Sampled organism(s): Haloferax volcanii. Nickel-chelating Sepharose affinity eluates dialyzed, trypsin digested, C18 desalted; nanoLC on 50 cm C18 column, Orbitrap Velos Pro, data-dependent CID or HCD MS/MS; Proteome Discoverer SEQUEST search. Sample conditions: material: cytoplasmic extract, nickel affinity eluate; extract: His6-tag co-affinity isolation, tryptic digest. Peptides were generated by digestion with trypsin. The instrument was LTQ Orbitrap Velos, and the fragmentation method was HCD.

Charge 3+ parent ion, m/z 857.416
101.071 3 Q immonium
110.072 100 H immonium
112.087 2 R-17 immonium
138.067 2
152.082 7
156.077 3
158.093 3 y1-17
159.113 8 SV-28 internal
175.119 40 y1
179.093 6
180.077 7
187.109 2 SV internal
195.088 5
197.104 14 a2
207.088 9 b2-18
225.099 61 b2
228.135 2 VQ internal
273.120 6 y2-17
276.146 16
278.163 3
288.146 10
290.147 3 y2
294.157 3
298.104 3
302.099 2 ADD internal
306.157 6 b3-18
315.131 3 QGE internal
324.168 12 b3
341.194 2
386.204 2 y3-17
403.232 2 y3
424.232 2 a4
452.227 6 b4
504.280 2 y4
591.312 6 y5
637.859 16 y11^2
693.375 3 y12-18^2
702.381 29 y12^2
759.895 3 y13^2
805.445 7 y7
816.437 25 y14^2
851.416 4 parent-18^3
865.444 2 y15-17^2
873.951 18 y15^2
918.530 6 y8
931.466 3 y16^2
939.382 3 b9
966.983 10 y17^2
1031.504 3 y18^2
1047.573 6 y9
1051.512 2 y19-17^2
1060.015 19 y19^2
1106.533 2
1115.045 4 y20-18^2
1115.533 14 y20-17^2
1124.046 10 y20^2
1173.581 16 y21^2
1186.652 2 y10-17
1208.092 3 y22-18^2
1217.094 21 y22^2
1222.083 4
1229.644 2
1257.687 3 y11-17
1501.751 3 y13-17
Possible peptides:
1. HSVQGEADDLDEARELTLSTIDR: 0.99
Modifications: none; Chemical formula: C105H172N32O43; Theoretical neutral mass: 2569.2256 Da; Intensity explained: 88%; Bonds covered: 20 of 22; Observed mass: 2569.226 Da; Cleavage: one end was not made by the enzyme; Order taken from the database: A13-R14, T17-L18